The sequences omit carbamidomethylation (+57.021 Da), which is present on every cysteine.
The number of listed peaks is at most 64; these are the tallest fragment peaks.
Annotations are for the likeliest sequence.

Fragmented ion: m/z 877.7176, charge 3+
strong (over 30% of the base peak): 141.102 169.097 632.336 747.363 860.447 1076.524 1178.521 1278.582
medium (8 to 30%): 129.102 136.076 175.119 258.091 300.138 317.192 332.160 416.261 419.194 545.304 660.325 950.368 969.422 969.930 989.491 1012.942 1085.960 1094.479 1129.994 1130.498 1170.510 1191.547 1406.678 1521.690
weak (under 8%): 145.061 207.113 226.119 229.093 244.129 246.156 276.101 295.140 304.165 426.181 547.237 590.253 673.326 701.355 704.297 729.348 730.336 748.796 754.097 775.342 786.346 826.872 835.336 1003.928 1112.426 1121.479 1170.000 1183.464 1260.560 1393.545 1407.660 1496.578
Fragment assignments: 136.076 (immonium Y), 141.102 (PA-CO internal), 145.061 (b_2), 169.097 (PA internal), 175.119 (y_1), 229.093 (NN internal), 244.129 (DK internal), 246.156 (y_2), 258.091 (b_3-H2O), 276.101 (b_3), 300.138 (MPA internal), 317.192 (y_3), 332.160 (PAY internal), 416.261 (y_4), 419.194 (PAYS internal), 426.181 (b_5-H2O), 545.304 (y_5), 590.253 (PAYSGN internal), 632.336 (y_6), 729.348 (y_7-H2O), 730.336 (y_7-NH3), 747.363 (y_7), 826.872 (y_15^2), 860.447 (y_8), 969.422 (y_18^2), 969.930 (y_18^2 isotope), 989.491 (y_9), 1012.942 (y_19^2), 1076.524 (y_10), 1085.960 (y_20-NH3^2), 1094.479 (y_20^2), 1121.479 (y_21-NH3^2), 1129.994 (y_21^2), 1130.498 (y_21^2 isotope), 1170.000 (y_22-NH3^2), 1170.510 (y_22-NH3^2 isotope), 1178.521 (y_22^2), 1191.547 (y_11), 1260.560 (y_12-H2O), 1278.582 (y_12), 1406.678 (y_13), 1521.690 (y_14)
Hits:
* GSMPAYSGNNMDKSDSELN(deam)SEVAAR - 0.99
Formula: C105H167N31O44S2
Calculated mass: 2630.1225 Da
Error: +3.2 ppm
Protein's organism: Homo sapiens
Residues whose order the peaks leave open: G1-S2, G8-N10

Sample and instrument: Sampled organism(s): Homo sapiens. Conditions of this sample: clinical group: histologically normal; time: adult; material: gallbladder; extract: basic reversed-phase peptide fractionation; method: basic reversed-phase fractionation, LTQ Orbitrap Elite; fraction: 18. Proteins were digested with trypsin. Fragmentation = HCD.